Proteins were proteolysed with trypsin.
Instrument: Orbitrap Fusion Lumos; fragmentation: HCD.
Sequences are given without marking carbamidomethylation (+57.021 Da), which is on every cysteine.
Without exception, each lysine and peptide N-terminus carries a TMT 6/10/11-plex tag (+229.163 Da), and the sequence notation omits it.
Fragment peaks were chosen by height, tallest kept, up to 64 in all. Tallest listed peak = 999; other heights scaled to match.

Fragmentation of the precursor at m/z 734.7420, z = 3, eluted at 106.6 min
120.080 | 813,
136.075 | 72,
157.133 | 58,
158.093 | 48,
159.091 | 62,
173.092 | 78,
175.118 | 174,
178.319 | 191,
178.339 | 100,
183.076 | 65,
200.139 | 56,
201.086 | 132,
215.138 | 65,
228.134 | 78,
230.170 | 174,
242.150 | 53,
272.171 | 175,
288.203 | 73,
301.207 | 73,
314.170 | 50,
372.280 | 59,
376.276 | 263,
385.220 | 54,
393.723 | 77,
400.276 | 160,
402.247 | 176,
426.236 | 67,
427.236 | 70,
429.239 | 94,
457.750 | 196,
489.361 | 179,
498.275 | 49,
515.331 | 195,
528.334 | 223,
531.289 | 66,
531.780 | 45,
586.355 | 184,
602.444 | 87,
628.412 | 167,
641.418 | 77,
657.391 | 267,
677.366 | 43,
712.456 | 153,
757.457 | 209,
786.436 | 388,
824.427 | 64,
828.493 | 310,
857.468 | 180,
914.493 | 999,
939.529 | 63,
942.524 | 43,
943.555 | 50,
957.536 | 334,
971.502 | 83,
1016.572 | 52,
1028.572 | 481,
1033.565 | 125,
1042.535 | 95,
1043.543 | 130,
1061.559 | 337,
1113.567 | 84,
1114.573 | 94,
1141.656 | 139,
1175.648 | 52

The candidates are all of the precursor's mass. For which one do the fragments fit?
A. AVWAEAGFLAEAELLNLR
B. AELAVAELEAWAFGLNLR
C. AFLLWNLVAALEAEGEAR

Select A (AVWAEAGFLAEAELLNLR). Counting the matched b and y ions gives 18 for A, 5 for B and 2 for C.

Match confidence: almost certain, 99%
Identified fragments:
m/z 914.493: b7
m/z 120.080: imm. F
m/z 1028.572: y9
m/z 786.436: b5
m/z 1061.559: b8
m/z 957.536: y8
m/z 828.493: y7
m/z 657.391: b4
m/z 757.457: y6
m/z 515.331: y4
m/z 586.355: b3
m/z 857.468: b6
m/z 402.247: y3
m/z 175.118: y1
m/z 230.170: tag ion
m/z 628.412: y5
m/z 400.276: b2
m/z 1141.656: y10
m/z 201.086: internal AE
m/z 1043.543: b8-H2O
m/z 1033.565: a8
m/z 173.092: internal AE-CO
m/z 228.134: internal LN
m/z 301.207: b1
m/z 288.203: y2
m/z 183.076: internal AE-H2O
m/z 939.529: y8-H2O
m/z 159.091: imm. W
m/z 372.280: a2
m/z 200.139: internal LN-CO
m/z 385.220: y3-NH3
m/z 314.170: internal LAE
m/z 158.093: y1-NH3